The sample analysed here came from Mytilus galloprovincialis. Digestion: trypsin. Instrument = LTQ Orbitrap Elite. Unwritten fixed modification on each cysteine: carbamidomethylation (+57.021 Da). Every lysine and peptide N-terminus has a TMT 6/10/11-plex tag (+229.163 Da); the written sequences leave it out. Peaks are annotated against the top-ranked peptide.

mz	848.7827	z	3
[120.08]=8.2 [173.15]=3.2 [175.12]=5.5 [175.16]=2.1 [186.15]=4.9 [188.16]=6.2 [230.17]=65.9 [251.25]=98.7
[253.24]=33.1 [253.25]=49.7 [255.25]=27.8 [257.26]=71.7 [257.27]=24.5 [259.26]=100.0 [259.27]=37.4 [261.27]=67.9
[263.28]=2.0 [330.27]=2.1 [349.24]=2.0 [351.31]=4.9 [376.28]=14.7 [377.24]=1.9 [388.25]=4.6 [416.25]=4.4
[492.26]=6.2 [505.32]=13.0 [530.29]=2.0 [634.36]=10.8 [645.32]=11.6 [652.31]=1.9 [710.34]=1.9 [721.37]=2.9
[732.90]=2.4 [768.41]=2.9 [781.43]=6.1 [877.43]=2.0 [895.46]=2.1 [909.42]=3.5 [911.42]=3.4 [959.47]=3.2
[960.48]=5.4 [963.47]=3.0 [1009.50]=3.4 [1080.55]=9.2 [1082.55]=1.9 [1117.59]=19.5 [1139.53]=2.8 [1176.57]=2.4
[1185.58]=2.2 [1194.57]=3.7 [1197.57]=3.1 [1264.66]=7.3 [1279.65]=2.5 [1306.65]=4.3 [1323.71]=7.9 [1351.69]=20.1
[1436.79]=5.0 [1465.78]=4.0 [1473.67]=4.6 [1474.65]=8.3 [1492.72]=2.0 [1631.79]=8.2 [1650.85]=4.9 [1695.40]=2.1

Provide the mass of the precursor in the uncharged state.
It is 2543.326 Da, since (m/z − 1.00728) × 3 gives that value.

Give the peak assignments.
* 376.28 = y1
* 505.32 = y2
* 634.36 = y3
* 781.43 = y4
* 895.46 = y5
* 1009.50 = y6
* 1080.55 = y7
* 416.25 = b1
* 530.29 = b2
* 645.32 = b3
* 1117.59 = b5
* 1264.66 = b6
* 1351.69 = b7
* 732.90 = b8++
* 768.41 = b9++
* 388.25 = a1
* 1323.71 = a7
* 120.08 = Imm-F
* 230.17 = tag ion

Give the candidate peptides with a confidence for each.
WNDKDFSIANNFEQ[Deamidated]K
How sure: very high

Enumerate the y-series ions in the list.
y1, y2, y3, y4, y5, y6 and y7.

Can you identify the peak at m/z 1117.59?
Ion b5 is the peak at m/z 1117.59: the first 5 residues (WNDKD), charge 1+.

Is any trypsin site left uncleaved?
1 missed: after K4.

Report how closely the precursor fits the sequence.
Since the calculated m/z is 848.7828, the error works out to -0.1 ppm.